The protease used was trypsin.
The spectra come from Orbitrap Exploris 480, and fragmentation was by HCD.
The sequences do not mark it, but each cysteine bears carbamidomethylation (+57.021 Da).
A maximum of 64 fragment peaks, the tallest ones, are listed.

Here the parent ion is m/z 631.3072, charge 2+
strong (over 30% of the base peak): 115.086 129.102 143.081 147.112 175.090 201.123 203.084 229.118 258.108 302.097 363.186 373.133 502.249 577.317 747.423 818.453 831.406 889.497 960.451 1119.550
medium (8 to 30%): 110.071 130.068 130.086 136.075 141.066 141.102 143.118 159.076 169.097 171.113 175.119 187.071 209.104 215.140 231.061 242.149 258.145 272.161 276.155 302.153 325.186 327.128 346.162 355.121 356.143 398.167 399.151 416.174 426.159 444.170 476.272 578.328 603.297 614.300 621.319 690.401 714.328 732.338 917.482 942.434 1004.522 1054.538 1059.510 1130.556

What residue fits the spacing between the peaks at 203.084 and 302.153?
The observed gap, 99.069, agrees with the residue mass of valine (V), 99.068.

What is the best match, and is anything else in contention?
MAVEVETPEEK
Match confidence: firm

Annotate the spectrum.
203.084,b2
502.249,y4
175.090,a2
129.102,y1-H2O
147.112,y1
960.451,y8
831.406,y7
603.297,y5
732.338,y6
276.155,y2
302.153,b3
1059.510,y9
130.086,y1-NH3
258.145,y2-H2O
942.434,y8-H2O
356.143,int. PEE
714.328,y6-H2O
1130.556,y10

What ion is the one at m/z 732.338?
m/z 732.338 is identified as y6, representing the last 6 residues (ETPEEK), charge 1+.